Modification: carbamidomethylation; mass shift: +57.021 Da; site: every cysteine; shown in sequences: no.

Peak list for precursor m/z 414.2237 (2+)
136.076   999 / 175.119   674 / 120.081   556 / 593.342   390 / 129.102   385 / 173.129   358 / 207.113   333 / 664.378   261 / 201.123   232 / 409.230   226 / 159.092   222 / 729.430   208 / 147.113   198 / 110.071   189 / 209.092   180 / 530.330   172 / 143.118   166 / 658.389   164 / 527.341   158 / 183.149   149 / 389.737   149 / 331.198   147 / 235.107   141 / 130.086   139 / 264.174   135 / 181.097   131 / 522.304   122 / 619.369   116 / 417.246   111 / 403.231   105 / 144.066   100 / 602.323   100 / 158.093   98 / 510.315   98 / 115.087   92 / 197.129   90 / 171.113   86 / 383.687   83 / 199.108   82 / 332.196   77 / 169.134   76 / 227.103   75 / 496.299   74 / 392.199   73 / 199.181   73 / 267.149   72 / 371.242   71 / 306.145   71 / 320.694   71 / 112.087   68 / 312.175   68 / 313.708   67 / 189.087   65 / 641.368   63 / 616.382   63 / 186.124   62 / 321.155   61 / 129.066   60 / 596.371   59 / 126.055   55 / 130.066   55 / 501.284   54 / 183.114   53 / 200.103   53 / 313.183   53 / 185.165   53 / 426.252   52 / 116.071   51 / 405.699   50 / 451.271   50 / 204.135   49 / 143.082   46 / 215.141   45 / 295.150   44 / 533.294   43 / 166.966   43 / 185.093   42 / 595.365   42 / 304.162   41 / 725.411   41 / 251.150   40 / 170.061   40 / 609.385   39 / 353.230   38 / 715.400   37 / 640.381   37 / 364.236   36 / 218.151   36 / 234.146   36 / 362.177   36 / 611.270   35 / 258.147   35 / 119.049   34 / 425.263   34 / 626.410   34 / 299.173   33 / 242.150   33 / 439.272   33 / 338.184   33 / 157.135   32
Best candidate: YAAALYR (99%)
Modifications: none
Formula: C39H58N10O10
Calculated monoisotopic mass: 826.4337 Da
Precursor error: -1.1 ppm
Share of listed intensity explained: 29%
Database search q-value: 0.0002
Measured neutral mass: 826.433 Da
Stretches of unproven order: none
Explained peaks: immonium R-NH3 112.09; immonium Y 136.08; y1-NH3 158.09; y1 175.12; a2 207.11; b2 235.11; b3 306.15; y2-NH3 321.16; y2 338.18; y3 451.27; y4 522.30; y5 593.34; y6 664.38

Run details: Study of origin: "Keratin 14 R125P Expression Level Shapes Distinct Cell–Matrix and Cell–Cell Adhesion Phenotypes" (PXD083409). The material is from Homo sapiens. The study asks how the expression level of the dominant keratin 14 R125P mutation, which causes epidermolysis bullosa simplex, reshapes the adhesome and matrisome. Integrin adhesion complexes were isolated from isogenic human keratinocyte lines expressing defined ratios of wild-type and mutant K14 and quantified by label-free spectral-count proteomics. Protease used: trypsin. The experiment used Q Exactive HF as its mass spectrometer.